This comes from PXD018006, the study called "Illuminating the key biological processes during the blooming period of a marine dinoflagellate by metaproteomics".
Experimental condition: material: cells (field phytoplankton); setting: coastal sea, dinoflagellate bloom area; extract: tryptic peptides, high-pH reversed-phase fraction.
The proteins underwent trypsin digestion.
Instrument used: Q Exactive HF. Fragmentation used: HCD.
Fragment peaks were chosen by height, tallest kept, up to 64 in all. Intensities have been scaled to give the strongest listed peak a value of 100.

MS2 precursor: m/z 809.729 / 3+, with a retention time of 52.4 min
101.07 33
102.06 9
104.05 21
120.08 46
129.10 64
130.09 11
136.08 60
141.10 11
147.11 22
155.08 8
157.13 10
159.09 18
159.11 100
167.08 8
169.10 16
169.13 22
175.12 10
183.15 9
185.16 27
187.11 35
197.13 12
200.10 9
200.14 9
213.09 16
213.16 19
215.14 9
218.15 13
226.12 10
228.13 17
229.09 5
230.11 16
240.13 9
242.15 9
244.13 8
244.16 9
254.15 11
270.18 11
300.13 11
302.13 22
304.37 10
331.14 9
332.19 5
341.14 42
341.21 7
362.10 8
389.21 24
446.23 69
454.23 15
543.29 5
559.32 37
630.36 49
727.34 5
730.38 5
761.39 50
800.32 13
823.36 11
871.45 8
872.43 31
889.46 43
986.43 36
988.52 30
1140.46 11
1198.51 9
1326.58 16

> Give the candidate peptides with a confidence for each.
1. SVDMDKFYPDQLVQMAIGGNAK | 99%

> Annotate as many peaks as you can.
[(101.07, "immonium Q"), (104.05, "immonium M"), (120.08, "immonium F"), (129.10, "y1-H2O"), (130.09, "y1-NH3"), (136.08, "immonium Y"), (147.11, "y1"), (159.11, "a2"), (169.10, "b2-H2O"), (185.16, "internal LV-CO"), (187.11, "b2"), (200.14, "y2-H2O"), (213.09, "internal PD"), (213.16, "internal LV"), (218.15, "y2"), (228.13, "internal VQ"), (229.09, "internal GGN"), (242.15, "internal QL"), (244.13, "internal DK"), (300.13, "internal GGNA"), (302.13, "b3"), (331.14, "internal QMA"), (332.19, "y3"), (341.14, "internal PDQ"), (362.10, "internal DMD"), (389.21, "y4"), (446.23, "y5"), (454.23, "internal PDQL"), (559.32, "y6"), (630.36, "y7"), (761.39, "y8"), (823.36, "b7"), (872.43, "y9-NH3"), (889.46, "y9"), (986.43, "b8"), (988.52, "y10"), (1198.51, "b10"), (1326.58, "b11")]